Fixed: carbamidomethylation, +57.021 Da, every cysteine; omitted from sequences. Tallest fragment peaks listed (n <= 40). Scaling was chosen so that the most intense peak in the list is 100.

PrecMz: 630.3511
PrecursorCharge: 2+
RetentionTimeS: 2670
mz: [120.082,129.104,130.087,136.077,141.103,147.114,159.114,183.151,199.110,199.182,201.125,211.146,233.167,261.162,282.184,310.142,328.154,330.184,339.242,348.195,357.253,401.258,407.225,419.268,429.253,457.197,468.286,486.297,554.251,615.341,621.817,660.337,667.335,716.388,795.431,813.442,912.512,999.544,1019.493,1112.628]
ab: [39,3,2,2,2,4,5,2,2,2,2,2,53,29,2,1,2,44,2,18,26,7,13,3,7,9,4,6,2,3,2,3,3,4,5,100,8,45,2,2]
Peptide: FLSVPTEEPLK
Certainty: 99%
Calculated monoisotopic mass: 1258.6809 Da
Precursor error: +5.3 ppm
Intensity explained: 94%
Cleavages seen: 9 of 10
Order not shown by the fragments: P9-L10
Ions assigned:
y1	147.11
y3	357.25
y4	486.30
y5	615.34
y6	716.39
y7	813.44
y7²⁺	407.23
y8	912.51
y9	999.54
y10	1112.63
b2	261.16
b3	348.20
y1-H2O	129.10
y1-NH3	130.09
y3-H2O	339.24
y4-H2O	468.29
y7-H2O	795.43
b3-H2O	330.18
b4-H2O	429.25
a2	233.17
internal PL-CO	183.15
internal PT	199.11
internal LS	201.13
internal PL	211.15
internal PTE-H2O	310.14
internal PTE	328.15
internal PTEE	457.20
internal PTEEP	554.25
internal PTEEPL	667.34
imm. F	120.08

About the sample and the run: The material is from Homo sapiens. Fragment ions were generated by HCD.